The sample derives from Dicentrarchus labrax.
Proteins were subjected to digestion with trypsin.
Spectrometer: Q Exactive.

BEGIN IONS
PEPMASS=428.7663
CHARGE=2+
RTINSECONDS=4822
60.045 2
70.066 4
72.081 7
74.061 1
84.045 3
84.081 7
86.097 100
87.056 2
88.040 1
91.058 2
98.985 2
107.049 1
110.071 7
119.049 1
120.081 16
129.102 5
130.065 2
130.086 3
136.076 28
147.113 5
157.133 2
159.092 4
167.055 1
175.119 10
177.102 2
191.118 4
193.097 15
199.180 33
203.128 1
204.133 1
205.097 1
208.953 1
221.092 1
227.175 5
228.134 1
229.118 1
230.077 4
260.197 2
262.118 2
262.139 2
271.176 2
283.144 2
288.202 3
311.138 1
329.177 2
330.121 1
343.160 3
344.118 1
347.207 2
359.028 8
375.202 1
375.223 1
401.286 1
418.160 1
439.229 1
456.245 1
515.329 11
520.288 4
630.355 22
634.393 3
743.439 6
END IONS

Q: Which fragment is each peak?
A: 86.097: immonium L/I | 87.056: immonium N | 88.040: immonium D | 175.119: y(1) | 199.180: a(2) | 227.175: b(2) | 228.134: int(NI) | 229.118: int(LD) | 230.077: int(DN) | 271.176: y(2)-17 | 288.202: y(2) | 343.160: int(LDN) | 401.286: y(3) | 456.245: b(4) | 515.329: y(4) | 630.355: y(5) | 743.439: y(6)

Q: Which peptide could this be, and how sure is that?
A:
#1 LLDNILR	98%

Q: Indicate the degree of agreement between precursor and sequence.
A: theoretical_mz=428.7662; error=+0.3 ppm.